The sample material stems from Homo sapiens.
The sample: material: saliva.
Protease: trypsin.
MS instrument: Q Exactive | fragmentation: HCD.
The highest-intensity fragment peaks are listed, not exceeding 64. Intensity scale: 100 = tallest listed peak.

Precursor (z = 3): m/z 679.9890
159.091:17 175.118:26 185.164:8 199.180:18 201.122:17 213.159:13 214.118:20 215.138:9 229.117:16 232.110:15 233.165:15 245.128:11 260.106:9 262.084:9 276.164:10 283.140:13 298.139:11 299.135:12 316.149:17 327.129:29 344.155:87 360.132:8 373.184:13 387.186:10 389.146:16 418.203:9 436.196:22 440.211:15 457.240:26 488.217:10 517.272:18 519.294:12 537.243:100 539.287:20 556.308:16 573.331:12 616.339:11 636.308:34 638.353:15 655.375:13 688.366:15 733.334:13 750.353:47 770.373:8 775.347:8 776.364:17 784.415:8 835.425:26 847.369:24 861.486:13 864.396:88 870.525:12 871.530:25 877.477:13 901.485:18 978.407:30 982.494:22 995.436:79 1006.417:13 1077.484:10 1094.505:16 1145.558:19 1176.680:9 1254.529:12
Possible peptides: {"DGK[+43.0058]LVVEC[+57.0215]VMNNVTC[+57.0215]TR": "likely", "[+43.0058]-DGKLVVEC[+57.0215]VMNNVTC[+57.0215]TR": "unlikely"}
Protein's organism: Homo sapiens
Marked peaks (top candidate): y1 (175.12); int LV-CO (185.16); int VT (201.12); int LV (213.16); int NV (214.12); int VE (229.12); int C[+57.0215]V-CO (232.11); int C[+57.0215]V (260.11); int TC[+57.0215] (262.08); y2 (276.16); b3-NH3 (327.13); b3 (344.16); int MNN (360.13); int VEC[+57.0215] (389.15); y3 (436.20); b4-NH3 (440.21); b4 (457.24); int VVEC[+57.0215] (488.22); y4 (537.24); b5 (556.31); y5 (636.31); b6-NH3 (638.35); b6 (655.38); y6-NH3 (733.33); y6 (750.35); b7 (784.42); y7-NH3 (847.37); y7 (864.40); y8-NH3 (978.41); y8 (995.44); y9-NH3 (1077.48); y9 (1094.51); y10 (1254.53)